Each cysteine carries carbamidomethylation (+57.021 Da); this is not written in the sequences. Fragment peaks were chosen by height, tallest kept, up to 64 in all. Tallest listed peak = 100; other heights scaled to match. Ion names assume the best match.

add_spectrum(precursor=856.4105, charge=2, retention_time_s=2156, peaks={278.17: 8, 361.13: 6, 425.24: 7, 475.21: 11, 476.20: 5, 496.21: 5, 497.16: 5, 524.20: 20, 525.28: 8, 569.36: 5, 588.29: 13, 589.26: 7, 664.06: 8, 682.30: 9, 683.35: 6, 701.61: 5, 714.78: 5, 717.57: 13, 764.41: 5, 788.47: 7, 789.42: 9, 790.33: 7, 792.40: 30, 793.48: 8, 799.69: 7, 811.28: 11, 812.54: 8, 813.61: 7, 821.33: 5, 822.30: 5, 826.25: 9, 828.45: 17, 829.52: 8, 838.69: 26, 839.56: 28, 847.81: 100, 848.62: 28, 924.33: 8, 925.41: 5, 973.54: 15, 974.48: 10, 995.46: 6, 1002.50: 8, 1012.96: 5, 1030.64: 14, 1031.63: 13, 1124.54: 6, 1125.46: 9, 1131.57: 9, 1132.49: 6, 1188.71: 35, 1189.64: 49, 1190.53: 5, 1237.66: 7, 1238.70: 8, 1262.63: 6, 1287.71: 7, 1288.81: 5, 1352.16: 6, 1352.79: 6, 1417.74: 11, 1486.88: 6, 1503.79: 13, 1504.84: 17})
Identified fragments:
847.81 precursor-H2O++
1188.71 y11+
524.20 b5+
973.54 y8+
1030.64 y9+
1503.79 y14+
717.57 y5+
588.29 y4+
475.21 y3+
974.48 y8+ isotope
682.30 b7+
1131.57 y10+
525.28 b5+ isotope
924.33 b10+
278.17 b3-H2O+
1237.66 b13+
788.47 y6+
425.24 b4+
1287.71 y12+
995.46 b11+
1124.54 b12+
361.13 y2+
1132.49 y10+ isotope
496.21 a5+
925.41 b10+ isotope
1288.81 y12+ isotope
Top candidate: AHSEVGTGGQAEINWR
How sure: very strong, 99%
Formula: C72H110N24O25 | Calculated monoisotopic mass: 1710.8074 Da | Error: -0.6 ppm | Share of listed intensity explained: 46% | Bond coverage: 11 of 15 | Organism: Cutibacterium granulosum | Neutral mass: 1710.806 Da

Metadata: In terms of species, the sample is from Cutibacterium granulosum DSM 20700. For digestion, trypsin was used. The fragmentation method was CID, and the measurements were made on Orbitrap Fusion Lumos. Fragment tolerance: 0.5 m/z.